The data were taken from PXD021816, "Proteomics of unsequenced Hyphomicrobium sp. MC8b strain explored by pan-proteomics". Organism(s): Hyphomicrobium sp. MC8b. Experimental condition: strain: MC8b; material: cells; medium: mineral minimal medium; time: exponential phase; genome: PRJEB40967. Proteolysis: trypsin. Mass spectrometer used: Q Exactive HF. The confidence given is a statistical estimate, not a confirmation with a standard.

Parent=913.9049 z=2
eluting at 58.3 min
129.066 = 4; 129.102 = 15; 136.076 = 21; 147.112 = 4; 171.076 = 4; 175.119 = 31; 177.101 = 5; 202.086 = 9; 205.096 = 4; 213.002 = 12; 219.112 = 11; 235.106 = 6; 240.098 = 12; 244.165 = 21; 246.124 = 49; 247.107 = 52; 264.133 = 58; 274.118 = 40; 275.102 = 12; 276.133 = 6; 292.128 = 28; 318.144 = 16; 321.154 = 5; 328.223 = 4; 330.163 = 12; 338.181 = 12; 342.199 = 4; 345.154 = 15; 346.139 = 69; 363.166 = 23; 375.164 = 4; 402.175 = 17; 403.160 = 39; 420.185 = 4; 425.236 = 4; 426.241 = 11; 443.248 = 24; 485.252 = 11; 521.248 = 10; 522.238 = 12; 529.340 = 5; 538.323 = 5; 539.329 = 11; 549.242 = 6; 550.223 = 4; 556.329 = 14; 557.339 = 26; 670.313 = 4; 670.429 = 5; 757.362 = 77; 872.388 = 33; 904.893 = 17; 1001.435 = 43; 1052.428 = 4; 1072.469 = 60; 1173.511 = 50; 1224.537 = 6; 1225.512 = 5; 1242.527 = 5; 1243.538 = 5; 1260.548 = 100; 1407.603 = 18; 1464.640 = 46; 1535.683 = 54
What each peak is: 175.119 -> y1, 338.181 -> y2, 485.252 -> y3, 757.362 -> y6, 872.388 -> y7, 1001.435 -> y8, 1072.469 -> y9, 1173.511 -> y10, 1260.548 -> y11, 1407.603 -> y12, 1464.640 -> y13, 1535.683 -> y14, 292.128 -> b2, 363.166 -> b3, 420.185 -> b4, 321.154 -> y2-NH3, 1242.527 -> y11-H2O, 1243.538 -> y11-NH3, 274.118 -> b2-H2O, 275.102 -> b2-NH3, 345.154 -> b3-H2O, 346.139 -> b3-NH3, 402.175 -> b4-H2O, 403.160 -> b4-NH3, 549.242 -> b5-H2O, 550.223 -> b5-NH3, 1052.428 -> b10-H2O, 264.133 -> a2, 904.893 -> precursor-H2O(2+), 129.066 -> internal-AG, 177.101 -> internal-GF-CO, 205.096 -> internal-GF, 219.112 -> internal-AF, 235.106 -> internal-YA, 276.133 -> internal-AGF, 136.076 -> imm Y
Possible sequences: {"QYAGFSTAEDSNAFYR": 0.99}
Mods: none | Elemental formula: C81H111N21O28 | Monoisotopic mass: 1825.7907 Da | Precursor error: +2.5 ppm | Share of listed intensity explained: 72% | Bond coverage: 12 of 15 | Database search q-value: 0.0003 | Measured neutral mass: 1825.795 Da